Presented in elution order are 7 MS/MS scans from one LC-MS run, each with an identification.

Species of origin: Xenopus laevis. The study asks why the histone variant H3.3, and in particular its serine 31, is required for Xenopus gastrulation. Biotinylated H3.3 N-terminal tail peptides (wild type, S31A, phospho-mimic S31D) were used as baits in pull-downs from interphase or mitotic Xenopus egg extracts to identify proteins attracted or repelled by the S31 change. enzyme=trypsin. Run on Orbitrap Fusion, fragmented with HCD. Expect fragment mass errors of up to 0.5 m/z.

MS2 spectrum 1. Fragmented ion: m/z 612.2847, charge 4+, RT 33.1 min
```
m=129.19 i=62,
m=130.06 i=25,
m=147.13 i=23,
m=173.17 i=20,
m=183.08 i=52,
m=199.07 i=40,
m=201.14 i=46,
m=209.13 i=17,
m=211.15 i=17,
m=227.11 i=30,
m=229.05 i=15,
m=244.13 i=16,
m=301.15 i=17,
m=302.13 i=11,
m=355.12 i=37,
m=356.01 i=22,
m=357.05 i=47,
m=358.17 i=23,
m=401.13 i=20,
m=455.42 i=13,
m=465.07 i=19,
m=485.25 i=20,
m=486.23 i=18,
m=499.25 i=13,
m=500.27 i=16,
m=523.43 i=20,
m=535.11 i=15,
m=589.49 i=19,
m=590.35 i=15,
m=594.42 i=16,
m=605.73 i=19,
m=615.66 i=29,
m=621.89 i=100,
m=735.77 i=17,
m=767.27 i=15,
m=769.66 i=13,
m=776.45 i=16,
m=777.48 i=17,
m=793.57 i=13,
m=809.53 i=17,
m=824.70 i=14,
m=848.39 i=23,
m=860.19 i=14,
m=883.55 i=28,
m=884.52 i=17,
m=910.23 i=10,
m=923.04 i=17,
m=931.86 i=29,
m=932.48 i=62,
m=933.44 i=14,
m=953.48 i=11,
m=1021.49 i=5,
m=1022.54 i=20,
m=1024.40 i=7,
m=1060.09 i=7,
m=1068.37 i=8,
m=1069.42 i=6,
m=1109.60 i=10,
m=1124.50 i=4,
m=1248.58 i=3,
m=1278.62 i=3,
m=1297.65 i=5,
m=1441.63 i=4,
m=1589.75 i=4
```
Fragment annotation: 129.19 is y1-18 | 147.13 is y1 | 201.14 is a2 | 211.15 is b2-18 | 229.05 is b2 | 455.42 is b4 | 523.43 is y4 | 535.11 is y9^2 | 589.49 is y15^3 | 621.89 is y16^3 | 767.27 is y6 or y20-18^3 | 883.55 is y15^2 | 923.04 is y16-18^2 | 931.86 is y16^2 | 953.48 is y8 | 1022.54 is b9 | 1068.37 is y9 | 1069.42 is y9 13C | 1109.60 is y19^2 | 1248.58 is b11-17 | 1278.62 is y11-18
Proposed sequence: EVEPEPPEDKDLDADDETFKK - 0.99
Elemental formula: C105H160N24O43; Measured neutral mass: 2445.110 Da

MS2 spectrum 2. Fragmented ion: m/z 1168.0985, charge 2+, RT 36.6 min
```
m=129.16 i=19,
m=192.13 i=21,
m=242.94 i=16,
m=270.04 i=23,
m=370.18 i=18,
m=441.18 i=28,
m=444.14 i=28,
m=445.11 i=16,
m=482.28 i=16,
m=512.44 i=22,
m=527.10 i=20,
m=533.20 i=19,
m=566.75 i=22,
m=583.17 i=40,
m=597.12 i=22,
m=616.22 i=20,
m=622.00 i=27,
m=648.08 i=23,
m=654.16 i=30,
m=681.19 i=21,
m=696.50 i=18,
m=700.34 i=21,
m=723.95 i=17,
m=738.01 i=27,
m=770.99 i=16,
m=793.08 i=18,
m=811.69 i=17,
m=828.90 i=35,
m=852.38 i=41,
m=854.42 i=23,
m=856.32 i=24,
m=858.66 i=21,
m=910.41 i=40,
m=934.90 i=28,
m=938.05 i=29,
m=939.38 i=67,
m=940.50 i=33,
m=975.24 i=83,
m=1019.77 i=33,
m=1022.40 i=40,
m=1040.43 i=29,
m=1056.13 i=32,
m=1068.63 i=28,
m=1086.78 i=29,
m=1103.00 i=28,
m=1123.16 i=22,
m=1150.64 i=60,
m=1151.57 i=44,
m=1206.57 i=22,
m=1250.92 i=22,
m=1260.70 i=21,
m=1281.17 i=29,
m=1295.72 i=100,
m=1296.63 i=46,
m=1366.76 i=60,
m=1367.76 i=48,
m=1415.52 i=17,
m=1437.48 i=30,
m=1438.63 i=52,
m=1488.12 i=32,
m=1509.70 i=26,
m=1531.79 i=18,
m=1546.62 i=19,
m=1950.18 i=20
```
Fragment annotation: 270.04 is b3-18 | 444.14 is y4 | 700.34 is y8 | 854.42 is y21^2 | 939.38 is y11 | 940.50 is y11 13C | 975.24 is y24^2 | 1022.40 is b13-18 | 1040.43 is y12 or b13 | 1295.72 is y15 | 1296.63 is y15 13C | 1366.76 is y16 | 1367.76 is y16 13C | 1437.48 is y17 | 1546.62 is b19-18
Proposed sequence: LSSVPSGGAAAAAPASTPAAGGAAPAEK - 0.90
Elemental formula: C99H163N29O36; Measured neutral mass: 2334.182 Da

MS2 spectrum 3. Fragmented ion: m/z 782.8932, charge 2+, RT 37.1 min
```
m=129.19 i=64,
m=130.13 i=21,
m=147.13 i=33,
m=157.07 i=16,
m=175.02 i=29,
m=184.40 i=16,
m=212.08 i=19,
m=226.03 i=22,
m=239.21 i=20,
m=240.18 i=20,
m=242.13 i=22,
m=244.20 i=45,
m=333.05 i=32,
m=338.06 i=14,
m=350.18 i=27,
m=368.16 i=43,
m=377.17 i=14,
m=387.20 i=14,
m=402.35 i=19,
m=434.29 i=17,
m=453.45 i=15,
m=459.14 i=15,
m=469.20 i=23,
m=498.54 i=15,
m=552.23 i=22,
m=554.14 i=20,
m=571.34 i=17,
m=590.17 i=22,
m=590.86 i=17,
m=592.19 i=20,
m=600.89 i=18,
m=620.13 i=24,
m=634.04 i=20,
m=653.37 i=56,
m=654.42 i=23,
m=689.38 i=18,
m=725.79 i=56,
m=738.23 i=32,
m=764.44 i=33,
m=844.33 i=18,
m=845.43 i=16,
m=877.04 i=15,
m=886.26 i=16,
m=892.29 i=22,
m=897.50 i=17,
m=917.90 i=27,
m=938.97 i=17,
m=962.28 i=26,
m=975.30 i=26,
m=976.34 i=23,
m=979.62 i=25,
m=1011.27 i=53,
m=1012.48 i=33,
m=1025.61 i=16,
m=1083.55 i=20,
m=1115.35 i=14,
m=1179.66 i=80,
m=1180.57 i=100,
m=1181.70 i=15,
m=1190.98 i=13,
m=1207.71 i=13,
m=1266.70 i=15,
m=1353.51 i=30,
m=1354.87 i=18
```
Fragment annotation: 129.19 is y1-18 | 147.13 is y1 | 212.08 is b3 | 244.20 is y2 | 368.16 is b5-18 | 469.20 is y4 | 554.14 is b7 | 634.04 is y13^2 | 653.37 is y6 | 654.42 is y6 13C | 725.79 is y15^2 | 897.50 is y8 | 1179.66 is y12 | 1266.70 is y13 | 1353.51 is y14
Proposed sequence: GGPSSPAGGLMPSPQPK - 0.99
Elemental formula: C67H109N19O22S; Measured neutral mass: 1563.772 Da

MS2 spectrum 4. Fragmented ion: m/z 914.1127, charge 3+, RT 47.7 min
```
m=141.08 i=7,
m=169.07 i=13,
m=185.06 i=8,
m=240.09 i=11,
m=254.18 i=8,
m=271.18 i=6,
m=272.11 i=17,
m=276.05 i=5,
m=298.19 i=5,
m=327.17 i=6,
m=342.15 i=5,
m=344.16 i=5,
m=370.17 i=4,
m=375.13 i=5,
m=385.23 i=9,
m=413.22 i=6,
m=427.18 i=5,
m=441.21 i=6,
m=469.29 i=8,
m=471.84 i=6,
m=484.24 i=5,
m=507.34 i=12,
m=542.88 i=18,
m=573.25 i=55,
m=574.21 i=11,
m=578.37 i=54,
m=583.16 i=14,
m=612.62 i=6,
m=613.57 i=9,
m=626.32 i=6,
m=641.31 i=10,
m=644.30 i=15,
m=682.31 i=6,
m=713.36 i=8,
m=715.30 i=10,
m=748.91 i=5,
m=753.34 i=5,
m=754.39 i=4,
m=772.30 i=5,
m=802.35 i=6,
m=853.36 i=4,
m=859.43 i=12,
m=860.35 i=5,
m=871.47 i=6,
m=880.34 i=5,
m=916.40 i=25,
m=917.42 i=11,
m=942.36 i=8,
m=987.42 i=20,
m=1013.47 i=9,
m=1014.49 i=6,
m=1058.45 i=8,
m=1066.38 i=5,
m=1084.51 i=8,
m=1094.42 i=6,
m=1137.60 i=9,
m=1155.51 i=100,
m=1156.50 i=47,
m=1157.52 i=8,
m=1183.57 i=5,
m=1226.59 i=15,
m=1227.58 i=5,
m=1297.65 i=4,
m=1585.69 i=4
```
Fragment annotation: 185.06 is b2 | 254.18 is b3-18 | 272.11 is b3 | 276.05 is y2 | 375.13 is a4 | 385.23 is b4-18 | 507.34 is b12^2 | 542.88 is b13^2 | 573.25 is y5 | 574.21 is y5 13C | 578.37 is y13^2 or b14^2 | 641.31 is b16-18^2 | 644.30 is y6 or b7 | 713.36 is b18-18^2 | 715.30 is y7 | 748.91 is b19-18^2 | 772.30 is b9 | 802.35 is y8 | 853.36 is b10-18 | 859.43 is y9 | 860.35 is y9 13C | 871.47 is b10 | 916.40 is y10 | 917.42 is y10 13C | 942.36 is b11 | 987.42 is y11 | 1013.47 is b12 or b26^2 | 1058.45 is y12 | 1084.51 is b13 or b28^2 | 1137.60 is b14-18 or y13-18 | 1155.51 is y13 or b14 | 1226.59 is y14 | 1227.58 is y14 13C | 1297.65 is y15
Proposed sequence: LASMPSGGAVAAAASGGSAAPAAGGSAAPAEEK - 0.99
Elemental formula: C113H186N34O43S; Measured neutral mass: 2739.316 Da

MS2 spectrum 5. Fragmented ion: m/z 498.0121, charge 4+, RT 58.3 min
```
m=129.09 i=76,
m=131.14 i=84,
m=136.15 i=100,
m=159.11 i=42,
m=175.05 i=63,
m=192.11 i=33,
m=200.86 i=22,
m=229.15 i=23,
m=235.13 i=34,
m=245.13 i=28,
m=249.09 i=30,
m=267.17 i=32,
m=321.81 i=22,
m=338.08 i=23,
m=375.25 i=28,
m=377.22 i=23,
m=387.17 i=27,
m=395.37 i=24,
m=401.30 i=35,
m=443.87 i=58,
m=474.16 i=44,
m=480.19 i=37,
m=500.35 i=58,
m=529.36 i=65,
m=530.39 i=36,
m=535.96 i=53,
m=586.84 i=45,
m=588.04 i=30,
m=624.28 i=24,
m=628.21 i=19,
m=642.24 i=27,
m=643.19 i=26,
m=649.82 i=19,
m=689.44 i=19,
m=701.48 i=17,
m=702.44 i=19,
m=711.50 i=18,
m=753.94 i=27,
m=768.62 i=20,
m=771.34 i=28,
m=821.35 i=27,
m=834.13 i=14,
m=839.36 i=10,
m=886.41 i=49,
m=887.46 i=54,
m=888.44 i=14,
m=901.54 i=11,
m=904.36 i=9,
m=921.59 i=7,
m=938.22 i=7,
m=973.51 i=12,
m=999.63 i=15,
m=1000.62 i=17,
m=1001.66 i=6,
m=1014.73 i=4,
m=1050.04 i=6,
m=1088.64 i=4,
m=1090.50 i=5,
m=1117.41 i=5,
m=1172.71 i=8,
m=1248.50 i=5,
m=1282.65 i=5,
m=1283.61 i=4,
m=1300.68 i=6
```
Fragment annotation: 131.14 is a2 | 136.15 is immonium Y | 159.11 is b2 | 175.05 is y1 | 321.81 is y5^2 | 401.30 is y3 | 443.87 is y7^2 | 500.35 is y8^2 | 529.36 is y4 | 535.96 is y9^2 | 586.84 is y10^2 | 624.28 is y5-18 | 642.24 is y5 | 689.44 is b6 | 701.48 is y12^2 | 771.34 is y6 | 886.41 is y7 | 999.63 is y8 | 1282.65 is y11-18 | 1300.68 is y11
Proposed sequence: SAEHYTETALDEIKLLR - 0.99
Elemental formula: C87H141N23O30; Measured neutral mass: 1988.019 Da

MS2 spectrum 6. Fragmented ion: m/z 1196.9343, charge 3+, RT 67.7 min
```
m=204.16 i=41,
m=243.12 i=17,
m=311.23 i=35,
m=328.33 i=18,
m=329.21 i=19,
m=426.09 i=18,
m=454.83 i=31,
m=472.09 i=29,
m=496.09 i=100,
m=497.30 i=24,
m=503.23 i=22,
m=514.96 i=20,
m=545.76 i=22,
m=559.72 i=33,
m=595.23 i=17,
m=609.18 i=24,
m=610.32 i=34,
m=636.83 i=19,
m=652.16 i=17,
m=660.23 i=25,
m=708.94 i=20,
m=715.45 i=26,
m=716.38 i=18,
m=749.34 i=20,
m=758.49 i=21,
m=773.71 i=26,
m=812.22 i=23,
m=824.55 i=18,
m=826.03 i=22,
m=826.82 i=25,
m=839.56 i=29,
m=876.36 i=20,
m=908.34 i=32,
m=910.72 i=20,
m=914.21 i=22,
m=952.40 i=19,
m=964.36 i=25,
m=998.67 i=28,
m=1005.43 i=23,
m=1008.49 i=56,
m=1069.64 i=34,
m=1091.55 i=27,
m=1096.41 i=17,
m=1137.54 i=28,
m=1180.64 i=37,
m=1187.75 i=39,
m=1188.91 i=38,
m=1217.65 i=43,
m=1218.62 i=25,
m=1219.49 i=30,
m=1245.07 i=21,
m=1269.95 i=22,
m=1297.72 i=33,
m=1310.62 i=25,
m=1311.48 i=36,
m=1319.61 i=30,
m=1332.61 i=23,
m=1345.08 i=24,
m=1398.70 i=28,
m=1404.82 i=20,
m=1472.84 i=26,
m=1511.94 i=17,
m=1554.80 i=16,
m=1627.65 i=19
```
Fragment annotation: 204.16 is y2 | 454.83 is b8^2 | 496.09 is y4 | 503.23 is b9^2 | 559.72 is b10^2 | 595.23 is y5 | 660.23 is b12^2 | 773.71 is b14^2 | 824.55 is y8 | 908.34 is b8 | 998.67 is y10 | 1005.43 is b9 | 1069.64 is y11 | 1187.75 is b22-18^2 | 1217.65 is b11 | 1218.62 is b11 13C | 1310.62 is y13 | 1398.70 is y27^2
Proposed sequence: VQNIHSDNPIVTQVYVNNGSVIQASSSAAVYEGK - 0.90
Elemental formula: C155H246N44O54; Measured neutral mass: 3587.781 Da

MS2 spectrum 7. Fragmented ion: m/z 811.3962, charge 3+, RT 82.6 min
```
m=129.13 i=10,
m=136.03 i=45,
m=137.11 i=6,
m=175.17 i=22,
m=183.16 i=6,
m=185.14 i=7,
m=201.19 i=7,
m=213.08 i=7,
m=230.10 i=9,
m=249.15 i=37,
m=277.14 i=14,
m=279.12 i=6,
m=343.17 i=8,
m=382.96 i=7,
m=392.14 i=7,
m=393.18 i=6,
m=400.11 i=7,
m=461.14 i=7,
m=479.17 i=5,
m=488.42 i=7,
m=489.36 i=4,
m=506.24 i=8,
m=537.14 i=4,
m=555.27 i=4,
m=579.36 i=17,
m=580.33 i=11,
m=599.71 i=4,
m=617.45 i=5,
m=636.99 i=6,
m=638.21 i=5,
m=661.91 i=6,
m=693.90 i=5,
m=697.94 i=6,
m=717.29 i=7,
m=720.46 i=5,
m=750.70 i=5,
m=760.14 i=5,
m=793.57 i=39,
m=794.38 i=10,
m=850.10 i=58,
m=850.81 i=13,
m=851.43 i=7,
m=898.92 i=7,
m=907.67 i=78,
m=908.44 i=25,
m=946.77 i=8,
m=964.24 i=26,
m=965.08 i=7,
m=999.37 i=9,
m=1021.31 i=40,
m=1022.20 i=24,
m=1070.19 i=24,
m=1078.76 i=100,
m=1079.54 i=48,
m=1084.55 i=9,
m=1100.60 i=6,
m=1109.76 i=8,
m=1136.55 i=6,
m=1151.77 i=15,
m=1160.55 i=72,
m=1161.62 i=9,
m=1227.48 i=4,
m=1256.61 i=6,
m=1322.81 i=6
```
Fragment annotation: 136.03 is immonium Y | 175.17 is y1 | 249.15 is a2 | 277.14 is b2 | 392.14 is b3 | 400.11 is y3-18 | 506.24 is b4 | 579.36 is y9^2 | 717.29 is b6-17 | 793.57 is y13^2 | 850.10 is y14^2 | 907.67 is y15^2 | 964.24 is y16^2 | 999.37 is b17-18^2 or b17-17^2 | 1021.31 is y17^2 | 1078.76 is y18^2
Proposed sequence: IYDNLDISIIDRGESFYQDR - 0.90
Elemental formula: C107H162N28O37; Measured neutral mass: 2431.167 Da